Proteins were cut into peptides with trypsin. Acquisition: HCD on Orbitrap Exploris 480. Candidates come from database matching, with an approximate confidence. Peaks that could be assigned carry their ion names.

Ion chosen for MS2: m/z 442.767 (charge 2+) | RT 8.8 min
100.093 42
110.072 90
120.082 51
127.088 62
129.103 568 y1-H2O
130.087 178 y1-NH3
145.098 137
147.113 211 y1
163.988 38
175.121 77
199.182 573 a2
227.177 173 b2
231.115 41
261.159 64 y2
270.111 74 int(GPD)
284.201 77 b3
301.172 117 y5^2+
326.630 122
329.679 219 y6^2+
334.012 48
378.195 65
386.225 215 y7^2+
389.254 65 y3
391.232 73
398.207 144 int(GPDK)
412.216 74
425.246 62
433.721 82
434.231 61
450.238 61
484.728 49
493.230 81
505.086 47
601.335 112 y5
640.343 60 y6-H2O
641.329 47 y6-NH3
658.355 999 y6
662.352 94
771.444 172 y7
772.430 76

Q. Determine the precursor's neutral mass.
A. The calculation (m/z − 1.00728) × 2 returns 883.519 Da.

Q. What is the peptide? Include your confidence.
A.
#1 LLGPDKNK 99%

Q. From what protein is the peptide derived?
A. Methylamine utilization protein (C3Y92_13750, A0A4P6HS95, Solidesulfovibrio carbinolicus), residues 275 to 282.